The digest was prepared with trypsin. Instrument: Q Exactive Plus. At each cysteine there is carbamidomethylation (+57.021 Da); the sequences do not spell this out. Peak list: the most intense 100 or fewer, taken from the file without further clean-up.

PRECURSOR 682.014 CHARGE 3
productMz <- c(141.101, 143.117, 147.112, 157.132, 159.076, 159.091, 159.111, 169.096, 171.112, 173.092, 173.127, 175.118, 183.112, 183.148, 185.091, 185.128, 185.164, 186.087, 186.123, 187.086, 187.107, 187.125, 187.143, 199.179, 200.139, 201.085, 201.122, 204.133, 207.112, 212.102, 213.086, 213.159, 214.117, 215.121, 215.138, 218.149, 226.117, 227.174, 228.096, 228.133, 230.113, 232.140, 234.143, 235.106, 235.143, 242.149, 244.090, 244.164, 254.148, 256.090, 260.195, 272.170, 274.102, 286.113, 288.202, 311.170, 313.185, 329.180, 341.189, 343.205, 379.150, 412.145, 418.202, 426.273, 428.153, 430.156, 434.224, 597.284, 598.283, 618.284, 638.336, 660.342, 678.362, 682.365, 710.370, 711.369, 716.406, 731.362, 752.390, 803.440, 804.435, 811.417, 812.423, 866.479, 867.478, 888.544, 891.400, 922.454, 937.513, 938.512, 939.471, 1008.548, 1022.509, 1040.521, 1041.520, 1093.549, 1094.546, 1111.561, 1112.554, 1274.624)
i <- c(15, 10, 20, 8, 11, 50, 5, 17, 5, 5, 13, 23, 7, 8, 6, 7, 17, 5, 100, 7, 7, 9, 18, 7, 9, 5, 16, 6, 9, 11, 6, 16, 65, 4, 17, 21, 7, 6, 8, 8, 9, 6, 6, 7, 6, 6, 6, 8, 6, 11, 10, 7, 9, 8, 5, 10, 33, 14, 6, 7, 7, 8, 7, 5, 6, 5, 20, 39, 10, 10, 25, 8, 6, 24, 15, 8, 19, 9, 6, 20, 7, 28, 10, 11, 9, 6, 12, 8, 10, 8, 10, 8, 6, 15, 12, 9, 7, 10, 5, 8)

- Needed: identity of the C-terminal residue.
  Lysine, symbol K.

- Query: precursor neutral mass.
  Computed: 2043.020 Da. Method: (m/z − 1.00728) × 3.

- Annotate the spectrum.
  147.112 y1, 186.123 a2, 187.125 a2+i, 200.139 y2-H2O, 201.122 y2-NH3, 214.117 b2, 215.121 b2+i, 218.149 y2, 244.090 int ADG, 256.090 int DGT-H2O, 274.102 int DGT, 313.185 b3, 329.180 y3-H2O, 426.273 b4, 434.224 y4, 597.284 y5, 598.283 y5+i, 710.370 y6, 711.369 y6+i, 752.390 b8-H2O, 811.417 y7, 812.423 y7+i, 922.454 y8-NH3, 939.471 y8, 1022.509 y9-H2O, 1040.521 y9, 1041.520 y9+i, 1093.549 y10-H2O, 1094.546 y10-H2O+i, 1111.561 y10, 1112.554 y10+i, 1274.624 y11

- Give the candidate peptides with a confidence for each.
  NVVLADGTYATQTIYSEAK
Confidence in the match: 99%

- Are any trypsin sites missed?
  No missed cleavages.

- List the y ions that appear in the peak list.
  y1, y2, y4, y5, y6, y7, y8, y9, y10 and y11.